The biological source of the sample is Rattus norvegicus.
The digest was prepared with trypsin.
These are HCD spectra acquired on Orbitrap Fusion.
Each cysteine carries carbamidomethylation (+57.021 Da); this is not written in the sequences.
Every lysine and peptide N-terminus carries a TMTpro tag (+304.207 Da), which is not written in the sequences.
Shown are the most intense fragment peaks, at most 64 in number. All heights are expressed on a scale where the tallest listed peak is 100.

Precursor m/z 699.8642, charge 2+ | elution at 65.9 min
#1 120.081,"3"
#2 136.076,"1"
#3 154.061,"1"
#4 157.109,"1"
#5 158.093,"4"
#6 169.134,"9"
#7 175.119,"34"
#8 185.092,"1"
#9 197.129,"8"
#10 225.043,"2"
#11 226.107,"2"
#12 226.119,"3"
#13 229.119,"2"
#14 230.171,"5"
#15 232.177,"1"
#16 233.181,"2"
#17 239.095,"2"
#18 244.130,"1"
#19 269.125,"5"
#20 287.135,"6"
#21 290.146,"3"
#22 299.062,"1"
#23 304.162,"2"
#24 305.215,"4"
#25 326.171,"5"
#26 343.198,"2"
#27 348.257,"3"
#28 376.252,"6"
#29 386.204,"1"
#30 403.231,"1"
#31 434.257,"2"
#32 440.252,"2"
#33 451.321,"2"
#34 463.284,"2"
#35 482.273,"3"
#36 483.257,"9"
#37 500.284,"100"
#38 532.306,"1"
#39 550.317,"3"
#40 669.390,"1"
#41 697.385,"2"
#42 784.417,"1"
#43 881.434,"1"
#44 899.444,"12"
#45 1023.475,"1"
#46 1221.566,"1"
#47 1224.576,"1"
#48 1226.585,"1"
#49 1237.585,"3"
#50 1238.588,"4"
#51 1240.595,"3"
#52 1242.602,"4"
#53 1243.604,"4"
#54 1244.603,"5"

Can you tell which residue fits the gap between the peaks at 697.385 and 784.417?
The two peaks differ by 87.032; this matches serine (S), residue mass 87.032.

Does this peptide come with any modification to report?
None.

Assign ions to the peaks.
175.119: y1 +R
304.162: y2 +E
403.231: y3 +V
500.284: y4 +P
1023.475: y9
376.252: b1 +A
463.284: b2 +S
550.317: b3 +S
697.385: b4 +F
784.417: b5 +S
899.444: b6 +D
157.109: y1-H2O
158.093: y1-NH3
287.135: y2-NH3
386.204: y3-NH3
482.273: y4-H2O
483.257: y4-NH3
532.306: b3-H2O
881.434: b6-H2O
348.257: a1
669.390: a4
169.134: internal-PV-CO
197.129: internal-PV
229.119: internal-VE
326.171: internal-PVE
120.081: imm F
305.215: cleaved tag

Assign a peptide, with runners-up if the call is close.
ASSFSDPVER
Estimated probability: 99%

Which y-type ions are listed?
y1, y2, y3, y4 and y9.

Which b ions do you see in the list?
b1, b2, b3, b4, b5 and b6.